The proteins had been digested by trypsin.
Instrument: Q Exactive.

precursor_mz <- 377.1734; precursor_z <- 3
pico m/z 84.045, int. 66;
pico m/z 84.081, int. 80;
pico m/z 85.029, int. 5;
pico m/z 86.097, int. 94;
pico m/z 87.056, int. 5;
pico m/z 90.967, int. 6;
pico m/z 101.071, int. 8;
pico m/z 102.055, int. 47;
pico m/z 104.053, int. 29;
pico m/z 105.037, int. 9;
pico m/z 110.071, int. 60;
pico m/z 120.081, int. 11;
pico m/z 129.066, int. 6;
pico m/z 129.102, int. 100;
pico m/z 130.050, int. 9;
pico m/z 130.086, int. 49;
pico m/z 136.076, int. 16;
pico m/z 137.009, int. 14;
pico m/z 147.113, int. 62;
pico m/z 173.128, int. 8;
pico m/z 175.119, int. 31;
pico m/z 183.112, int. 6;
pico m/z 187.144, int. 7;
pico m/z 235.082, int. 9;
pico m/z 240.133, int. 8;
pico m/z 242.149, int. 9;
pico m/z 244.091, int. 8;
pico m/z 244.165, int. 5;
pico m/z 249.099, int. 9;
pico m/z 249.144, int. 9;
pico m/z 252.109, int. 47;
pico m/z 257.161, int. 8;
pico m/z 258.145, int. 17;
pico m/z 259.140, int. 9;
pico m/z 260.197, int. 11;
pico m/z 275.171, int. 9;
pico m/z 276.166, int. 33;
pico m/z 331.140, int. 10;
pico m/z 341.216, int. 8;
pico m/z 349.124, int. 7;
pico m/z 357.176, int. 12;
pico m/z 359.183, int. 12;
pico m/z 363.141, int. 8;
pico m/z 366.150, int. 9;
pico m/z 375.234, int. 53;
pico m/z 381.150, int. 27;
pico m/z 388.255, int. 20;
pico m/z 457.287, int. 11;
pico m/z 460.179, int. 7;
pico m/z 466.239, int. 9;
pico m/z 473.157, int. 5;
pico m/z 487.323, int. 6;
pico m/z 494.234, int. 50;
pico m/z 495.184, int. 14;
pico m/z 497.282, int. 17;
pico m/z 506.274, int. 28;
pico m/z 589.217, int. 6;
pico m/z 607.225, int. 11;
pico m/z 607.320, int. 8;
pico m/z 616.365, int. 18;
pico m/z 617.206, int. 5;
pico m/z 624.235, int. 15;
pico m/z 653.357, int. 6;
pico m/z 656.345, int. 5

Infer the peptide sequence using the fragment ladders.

Precursor neutral mass is 1128.498 Da (m/z 377.1734, charge state 3+).

With water plus a proton (19.018) as the starting point, the y ladder from the C-terminus reads:
y1 175.119: +156.101 = R
y2 276.166: +101.047 = T
y3 375.234: +99.068 = V
y4 506.274: +131.040 = M
Whole peptide (MH+) minus the last y ion: 623.23 = a stretch that the mass alone does not identify

b ions, from the N-terminus, starting at a proton (1.007):
b2 252.109: +251.102 = a gap (could be H + N, in either order)
b3 366.150: +114.041 = N
b5 624.235: +258.085 = perhaps E + E

These steps get as far as {251.102}N{258.085}MVTR, leaving the gaps open.

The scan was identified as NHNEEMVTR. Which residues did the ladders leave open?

251.102 = NH (calculated 251.102)
258.085 = EE (calculated 258.085)
The peptide's calculated mass is 1128.498 Da.

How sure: 99%
Explained peaks:
84.045: immonium E-H2O
87.056: a1
102.055: immonium E
104.053: immonium M
110.071: immonium H
175.119: y1
235.082: b2-NH3
252.109: b2
259.140: y2-NH3
276.166: y2
349.124: b3-NH3
363.141: internal HNE-H2O
366.150: b3
375.234: y3
381.150: internal HNE
506.274: y4
624.235: b5